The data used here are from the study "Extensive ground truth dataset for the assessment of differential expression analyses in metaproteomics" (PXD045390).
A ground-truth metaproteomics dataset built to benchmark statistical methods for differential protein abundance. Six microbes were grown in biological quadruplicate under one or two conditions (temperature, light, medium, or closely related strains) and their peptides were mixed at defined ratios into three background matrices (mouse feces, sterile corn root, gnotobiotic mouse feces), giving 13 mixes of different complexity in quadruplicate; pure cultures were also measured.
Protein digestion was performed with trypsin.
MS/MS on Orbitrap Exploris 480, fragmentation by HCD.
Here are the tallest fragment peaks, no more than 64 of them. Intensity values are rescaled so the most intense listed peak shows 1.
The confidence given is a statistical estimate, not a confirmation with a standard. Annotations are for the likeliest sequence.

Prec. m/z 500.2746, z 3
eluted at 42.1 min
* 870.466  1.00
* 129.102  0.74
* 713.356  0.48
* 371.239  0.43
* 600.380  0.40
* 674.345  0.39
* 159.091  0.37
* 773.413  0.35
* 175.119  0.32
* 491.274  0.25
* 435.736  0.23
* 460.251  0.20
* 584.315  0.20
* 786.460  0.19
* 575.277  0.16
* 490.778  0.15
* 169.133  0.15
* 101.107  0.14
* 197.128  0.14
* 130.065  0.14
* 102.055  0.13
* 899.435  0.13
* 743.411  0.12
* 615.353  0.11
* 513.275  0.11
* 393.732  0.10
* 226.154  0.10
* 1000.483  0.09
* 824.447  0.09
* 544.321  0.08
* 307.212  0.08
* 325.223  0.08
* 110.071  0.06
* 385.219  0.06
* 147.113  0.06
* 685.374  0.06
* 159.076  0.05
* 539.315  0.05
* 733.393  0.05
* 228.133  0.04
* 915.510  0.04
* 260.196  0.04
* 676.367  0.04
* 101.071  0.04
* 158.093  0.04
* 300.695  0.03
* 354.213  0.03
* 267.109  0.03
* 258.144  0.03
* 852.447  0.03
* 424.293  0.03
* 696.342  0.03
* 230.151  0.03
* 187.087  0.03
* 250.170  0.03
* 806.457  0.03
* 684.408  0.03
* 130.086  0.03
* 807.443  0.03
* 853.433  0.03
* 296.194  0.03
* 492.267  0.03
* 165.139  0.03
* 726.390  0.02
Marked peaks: y1 +R 175.119 | y3 +PV 371.239 | y4^2 +K 250.170 | y5 +T 600.380 | y5^2 300.695 | y6 +W 786.460 | y6^2 393.732 | y7 +E 915.510 | b3 +RVE 385.219 | b4 +Q 513.275 | b5 +A 584.315 | b6 +E 713.356 | b7 +W 899.435 | b8 +T 1000.483 | y1-NH3 158.093 | y3-NH3 354.213 | int KPV 325.223 | imm. Q 101.071 | imm. K 101.107 | imm. E 102.055 | imm. W 159.091
Possible sequences:
#1 RVEQAEWTKPVR	firm, 99%
Mods: none; Molecular formula: C66H107N21O19; Mass error: -2.2 ppm; Bond coverage: 8 of 11; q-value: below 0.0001; Observed mass: 1497.802 Da; Residues the ladder does not order: R1-E3, P10-V11
Apparently also in the isolation window: SAVQAGQALR [z=2] - b2 159.076 | b3 258.144 | y5 544.321 | y6 615.353 | y7 743.411